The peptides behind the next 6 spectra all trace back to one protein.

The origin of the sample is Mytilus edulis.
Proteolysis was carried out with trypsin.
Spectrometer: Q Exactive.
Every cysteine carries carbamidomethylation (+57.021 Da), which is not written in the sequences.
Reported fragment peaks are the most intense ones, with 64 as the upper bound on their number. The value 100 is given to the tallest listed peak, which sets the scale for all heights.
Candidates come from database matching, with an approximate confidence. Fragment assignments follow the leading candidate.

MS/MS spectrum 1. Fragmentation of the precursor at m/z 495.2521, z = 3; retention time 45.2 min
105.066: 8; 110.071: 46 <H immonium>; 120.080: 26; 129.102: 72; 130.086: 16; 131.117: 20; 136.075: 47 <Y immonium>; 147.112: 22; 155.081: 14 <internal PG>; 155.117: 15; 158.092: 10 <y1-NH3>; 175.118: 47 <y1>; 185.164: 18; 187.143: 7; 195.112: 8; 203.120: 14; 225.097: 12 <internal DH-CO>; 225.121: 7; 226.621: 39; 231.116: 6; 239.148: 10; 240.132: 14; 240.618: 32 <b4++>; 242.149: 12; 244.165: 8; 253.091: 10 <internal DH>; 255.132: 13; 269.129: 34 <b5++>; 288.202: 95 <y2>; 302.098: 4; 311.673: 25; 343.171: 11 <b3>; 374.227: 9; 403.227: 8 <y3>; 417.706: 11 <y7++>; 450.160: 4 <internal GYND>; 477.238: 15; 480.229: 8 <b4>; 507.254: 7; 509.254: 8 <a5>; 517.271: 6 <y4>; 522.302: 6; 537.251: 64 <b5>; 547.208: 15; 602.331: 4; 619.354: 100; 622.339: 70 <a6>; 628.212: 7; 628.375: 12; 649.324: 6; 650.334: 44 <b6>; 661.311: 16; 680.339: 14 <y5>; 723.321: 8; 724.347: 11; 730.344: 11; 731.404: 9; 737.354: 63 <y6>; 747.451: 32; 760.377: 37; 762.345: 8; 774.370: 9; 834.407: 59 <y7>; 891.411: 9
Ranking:
  ARDHGLPGYNDIR: 0.99

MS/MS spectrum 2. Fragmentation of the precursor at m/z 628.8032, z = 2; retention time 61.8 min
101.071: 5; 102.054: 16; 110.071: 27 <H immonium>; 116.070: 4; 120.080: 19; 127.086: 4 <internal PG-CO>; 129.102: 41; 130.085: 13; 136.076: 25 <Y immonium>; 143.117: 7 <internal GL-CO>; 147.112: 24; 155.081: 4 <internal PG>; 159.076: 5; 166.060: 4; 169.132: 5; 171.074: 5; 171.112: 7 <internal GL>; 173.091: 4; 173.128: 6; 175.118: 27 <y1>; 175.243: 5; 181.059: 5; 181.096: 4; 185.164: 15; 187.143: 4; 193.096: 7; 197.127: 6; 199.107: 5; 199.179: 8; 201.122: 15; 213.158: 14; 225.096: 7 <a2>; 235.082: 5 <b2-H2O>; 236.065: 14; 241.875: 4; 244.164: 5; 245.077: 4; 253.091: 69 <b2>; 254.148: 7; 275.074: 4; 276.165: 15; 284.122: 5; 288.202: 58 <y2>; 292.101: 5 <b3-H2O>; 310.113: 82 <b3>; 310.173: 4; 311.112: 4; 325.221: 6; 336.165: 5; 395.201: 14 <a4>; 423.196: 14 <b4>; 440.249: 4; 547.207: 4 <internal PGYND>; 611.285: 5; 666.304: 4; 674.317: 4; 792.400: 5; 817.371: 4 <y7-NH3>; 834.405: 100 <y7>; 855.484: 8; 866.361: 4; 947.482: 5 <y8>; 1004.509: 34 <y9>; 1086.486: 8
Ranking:
  DHGLPGYNDIR: 0.99

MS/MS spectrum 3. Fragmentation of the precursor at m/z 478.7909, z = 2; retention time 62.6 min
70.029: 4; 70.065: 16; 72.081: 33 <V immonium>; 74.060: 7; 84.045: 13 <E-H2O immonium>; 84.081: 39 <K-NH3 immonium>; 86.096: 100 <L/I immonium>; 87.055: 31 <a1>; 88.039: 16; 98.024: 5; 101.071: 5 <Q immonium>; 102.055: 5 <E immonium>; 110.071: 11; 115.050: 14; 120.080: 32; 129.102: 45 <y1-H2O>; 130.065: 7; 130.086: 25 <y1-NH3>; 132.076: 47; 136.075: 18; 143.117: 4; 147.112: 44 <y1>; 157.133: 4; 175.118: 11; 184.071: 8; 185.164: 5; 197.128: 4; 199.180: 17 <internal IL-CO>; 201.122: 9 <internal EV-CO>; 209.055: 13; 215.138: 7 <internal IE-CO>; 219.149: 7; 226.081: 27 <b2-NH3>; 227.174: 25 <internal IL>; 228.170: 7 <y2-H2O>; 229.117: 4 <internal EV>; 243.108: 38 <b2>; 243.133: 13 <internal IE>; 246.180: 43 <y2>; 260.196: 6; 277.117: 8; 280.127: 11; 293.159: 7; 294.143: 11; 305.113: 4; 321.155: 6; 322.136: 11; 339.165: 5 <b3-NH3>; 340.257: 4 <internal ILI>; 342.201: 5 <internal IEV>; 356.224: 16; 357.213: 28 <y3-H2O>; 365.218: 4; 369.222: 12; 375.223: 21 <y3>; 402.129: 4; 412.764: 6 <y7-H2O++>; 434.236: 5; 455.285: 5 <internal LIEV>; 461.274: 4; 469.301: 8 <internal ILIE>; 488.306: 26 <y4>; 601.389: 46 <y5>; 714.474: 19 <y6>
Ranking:
  NQILIEVK: 0.99

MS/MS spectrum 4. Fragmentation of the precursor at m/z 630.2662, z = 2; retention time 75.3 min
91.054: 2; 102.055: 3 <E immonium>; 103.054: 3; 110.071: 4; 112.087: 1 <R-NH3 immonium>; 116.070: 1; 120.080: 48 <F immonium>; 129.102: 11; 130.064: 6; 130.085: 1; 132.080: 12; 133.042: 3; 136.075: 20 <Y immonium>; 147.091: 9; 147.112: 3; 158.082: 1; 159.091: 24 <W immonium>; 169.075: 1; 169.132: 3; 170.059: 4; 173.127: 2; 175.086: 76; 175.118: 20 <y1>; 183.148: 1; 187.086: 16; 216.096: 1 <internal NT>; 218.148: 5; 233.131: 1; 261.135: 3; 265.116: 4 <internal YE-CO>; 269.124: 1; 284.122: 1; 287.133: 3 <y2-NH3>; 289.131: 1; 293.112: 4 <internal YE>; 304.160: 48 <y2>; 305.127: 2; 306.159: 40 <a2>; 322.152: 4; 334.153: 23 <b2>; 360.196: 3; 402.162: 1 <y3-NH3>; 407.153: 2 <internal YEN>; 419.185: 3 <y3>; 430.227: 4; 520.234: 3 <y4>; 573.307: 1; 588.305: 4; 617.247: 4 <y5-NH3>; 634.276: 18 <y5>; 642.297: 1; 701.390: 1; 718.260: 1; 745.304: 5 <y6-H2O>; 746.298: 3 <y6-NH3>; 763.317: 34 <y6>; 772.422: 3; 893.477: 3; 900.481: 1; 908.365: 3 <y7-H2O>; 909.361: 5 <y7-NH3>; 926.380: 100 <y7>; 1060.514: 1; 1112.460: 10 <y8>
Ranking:
  FWYENTDER: 0.90

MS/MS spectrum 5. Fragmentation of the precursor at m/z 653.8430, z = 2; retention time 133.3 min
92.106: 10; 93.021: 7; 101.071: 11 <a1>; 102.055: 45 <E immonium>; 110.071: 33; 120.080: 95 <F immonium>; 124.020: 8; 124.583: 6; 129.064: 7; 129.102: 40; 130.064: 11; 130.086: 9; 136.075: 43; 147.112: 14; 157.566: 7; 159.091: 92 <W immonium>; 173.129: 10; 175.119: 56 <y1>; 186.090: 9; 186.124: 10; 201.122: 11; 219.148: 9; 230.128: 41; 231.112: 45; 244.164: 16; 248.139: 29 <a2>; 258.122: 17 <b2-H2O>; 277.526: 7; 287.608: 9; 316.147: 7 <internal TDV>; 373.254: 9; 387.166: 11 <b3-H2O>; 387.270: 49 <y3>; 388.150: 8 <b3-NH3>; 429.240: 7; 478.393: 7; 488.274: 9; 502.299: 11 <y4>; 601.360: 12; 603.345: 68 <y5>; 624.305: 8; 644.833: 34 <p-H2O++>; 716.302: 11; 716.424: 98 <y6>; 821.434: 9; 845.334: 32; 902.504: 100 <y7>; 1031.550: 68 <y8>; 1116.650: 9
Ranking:
  QFEWLTDVIR: 0.99

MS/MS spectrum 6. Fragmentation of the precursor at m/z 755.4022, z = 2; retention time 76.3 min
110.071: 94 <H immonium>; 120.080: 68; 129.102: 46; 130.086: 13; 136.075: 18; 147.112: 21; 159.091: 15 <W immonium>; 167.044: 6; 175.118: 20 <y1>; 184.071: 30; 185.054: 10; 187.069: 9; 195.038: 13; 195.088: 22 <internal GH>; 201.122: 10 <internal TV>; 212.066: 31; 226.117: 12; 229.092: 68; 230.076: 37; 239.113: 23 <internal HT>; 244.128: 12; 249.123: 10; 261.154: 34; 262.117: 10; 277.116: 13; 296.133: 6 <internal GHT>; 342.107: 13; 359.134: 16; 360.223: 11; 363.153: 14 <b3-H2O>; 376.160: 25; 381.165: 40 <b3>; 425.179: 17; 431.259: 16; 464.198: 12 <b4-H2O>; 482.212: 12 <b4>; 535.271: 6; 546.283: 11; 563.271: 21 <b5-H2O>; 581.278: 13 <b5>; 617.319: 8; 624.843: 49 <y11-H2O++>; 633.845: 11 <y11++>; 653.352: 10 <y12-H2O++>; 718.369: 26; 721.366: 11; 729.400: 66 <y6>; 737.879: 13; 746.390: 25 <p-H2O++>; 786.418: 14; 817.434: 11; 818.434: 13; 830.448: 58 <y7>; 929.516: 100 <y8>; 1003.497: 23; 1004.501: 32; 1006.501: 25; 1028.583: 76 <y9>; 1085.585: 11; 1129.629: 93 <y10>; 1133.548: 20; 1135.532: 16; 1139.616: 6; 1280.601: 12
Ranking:
  WGHTVVTPGIWTR: 0.99

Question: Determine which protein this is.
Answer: NAD(P)H oxidase (H2O2-forming) (MEDL_7909, A0A8S3QDP3).